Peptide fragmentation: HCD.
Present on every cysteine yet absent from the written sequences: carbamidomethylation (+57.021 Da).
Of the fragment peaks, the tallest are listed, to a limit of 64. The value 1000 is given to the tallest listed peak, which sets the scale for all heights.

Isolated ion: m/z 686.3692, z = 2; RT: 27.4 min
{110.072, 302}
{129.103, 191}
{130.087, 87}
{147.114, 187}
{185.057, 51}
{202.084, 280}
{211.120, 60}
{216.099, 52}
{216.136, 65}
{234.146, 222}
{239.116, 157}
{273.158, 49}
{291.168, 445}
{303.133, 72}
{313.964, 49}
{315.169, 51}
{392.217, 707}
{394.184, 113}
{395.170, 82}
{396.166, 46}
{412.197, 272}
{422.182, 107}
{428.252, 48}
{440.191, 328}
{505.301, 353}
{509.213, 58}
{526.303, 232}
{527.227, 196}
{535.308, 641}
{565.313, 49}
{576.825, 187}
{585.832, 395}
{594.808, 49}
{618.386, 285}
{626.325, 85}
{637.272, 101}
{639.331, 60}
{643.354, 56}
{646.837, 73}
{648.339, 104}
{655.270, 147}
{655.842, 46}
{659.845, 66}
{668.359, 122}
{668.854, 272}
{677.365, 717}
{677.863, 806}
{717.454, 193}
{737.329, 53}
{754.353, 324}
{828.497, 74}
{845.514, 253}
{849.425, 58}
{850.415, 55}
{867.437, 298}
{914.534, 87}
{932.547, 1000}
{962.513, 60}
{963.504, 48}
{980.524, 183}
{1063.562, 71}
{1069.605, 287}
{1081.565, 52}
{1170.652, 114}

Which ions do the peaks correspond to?
932.547 -> y9, 677.863 -> parent-17(2+), 677.365 -> parent-18(2+), 392.217 -> y4, 535.308 -> y10(2+), 291.168 -> y3, 585.832 -> y11(2+), 505.301 -> y5, 440.191 -> b4, 754.353 -> b7, 110.072 -> immonium H, 867.437 -> b8, 1069.605 -> y10, 618.386 -> y6, 202.084 -> b2, 412.197 -> a4, 845.514 -> y8, 526.303 -> y10-18(2+), 234.146 -> y2, 527.227 -> b5, 717.454 -> y7, 129.103 -> y1-18, 147.114 -> y1, 576.825 -> y11-18(2+), 980.524 -> b9, 239.116 -> TH internal, 1170.652 -> y11, 422.182 -> b4-18, 637.272 -> b6-18, 130.087 -> y1-17, 914.534 -> y9-18, 303.133 -> b3, 1063.562 -> b10-18, 216.136 -> y2-18, 962.513 -> b9-18, 211.120 -> TH-28 internal, 849.425 -> b8-18, 509.213 -> b5-18, 850.415 -> b8-17, 737.329 -> b7-17, 216.099 -> NT internal, 1081.565 -> b10, 185.057 -> b2-17, 315.169 -> SQV internal, 273.158 -> y3-18, 963.504 -> b9-17, 428.252 -> SQVL internal

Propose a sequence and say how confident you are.
SNTHSQVLLTGSK
Confidence in the match: 0.99

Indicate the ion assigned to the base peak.
At m/z 932.547 the ion is y9, which denotes the last 9 residues (SQVLLTGSK), charge 1+.

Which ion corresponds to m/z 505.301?
The peak at m/z 505.301 belongs to y5, i.e. the last 5 residues (LTGSK), charge 1+.